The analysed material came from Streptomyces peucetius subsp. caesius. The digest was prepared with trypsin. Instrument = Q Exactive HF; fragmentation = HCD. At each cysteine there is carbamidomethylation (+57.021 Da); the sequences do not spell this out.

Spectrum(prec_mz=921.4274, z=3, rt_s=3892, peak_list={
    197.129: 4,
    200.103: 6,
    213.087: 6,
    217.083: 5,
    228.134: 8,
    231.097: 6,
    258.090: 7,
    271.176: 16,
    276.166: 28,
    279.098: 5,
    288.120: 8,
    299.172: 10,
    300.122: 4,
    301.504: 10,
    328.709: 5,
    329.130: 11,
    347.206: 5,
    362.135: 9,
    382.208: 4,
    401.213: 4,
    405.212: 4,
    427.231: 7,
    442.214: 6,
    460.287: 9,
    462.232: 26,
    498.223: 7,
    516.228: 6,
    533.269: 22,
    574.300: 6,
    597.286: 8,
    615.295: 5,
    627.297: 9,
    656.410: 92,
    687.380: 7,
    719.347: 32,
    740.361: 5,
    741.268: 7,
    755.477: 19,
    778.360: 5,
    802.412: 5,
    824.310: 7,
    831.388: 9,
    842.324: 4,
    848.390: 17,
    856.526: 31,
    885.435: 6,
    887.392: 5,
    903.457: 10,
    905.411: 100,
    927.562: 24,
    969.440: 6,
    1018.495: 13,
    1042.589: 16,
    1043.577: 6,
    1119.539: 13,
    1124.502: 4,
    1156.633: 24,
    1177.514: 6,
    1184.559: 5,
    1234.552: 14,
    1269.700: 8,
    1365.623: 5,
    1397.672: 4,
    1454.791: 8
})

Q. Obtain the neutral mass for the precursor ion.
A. 2761.260 Da, found by subtracting 1.00728 from the m/z and multiplying the difference by 3.

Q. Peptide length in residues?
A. 25 residues in total.

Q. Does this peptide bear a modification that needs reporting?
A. No, nothing to report.

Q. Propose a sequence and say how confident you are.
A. AAGVQFLDTPDSYYDTLGEWAGETR
Probability: 0.99
Other contenders: none

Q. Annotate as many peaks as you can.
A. 276.166 y2 | 405.212 y3 | 462.232 y4 | 533.269 y5 | 719.347 y6 | 848.390 y7 | 905.411 y8 | 1018.495 y9 | 1119.539 y10 | 200.103 b3 | 299.172 b4 | 427.231 b5 | 574.300 b6 | 687.380 b7 | 802.412 b8 | 903.457 b9 | 1365.623 b13 | 887.392 y8-H2O | 885.435 b9-H2O | 1184.559 b12-H2O | 271.176 a4 | 213.087 int PD | 217.083 int DT | 228.134 int VQ | 231.097 int ET | 279.098 int YD | 288.120 int GET | 300.122 int PDS | 741.268 int PDSYYD

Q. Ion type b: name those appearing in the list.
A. b3, b4, b5, b6, b7, b8, b9 and b13.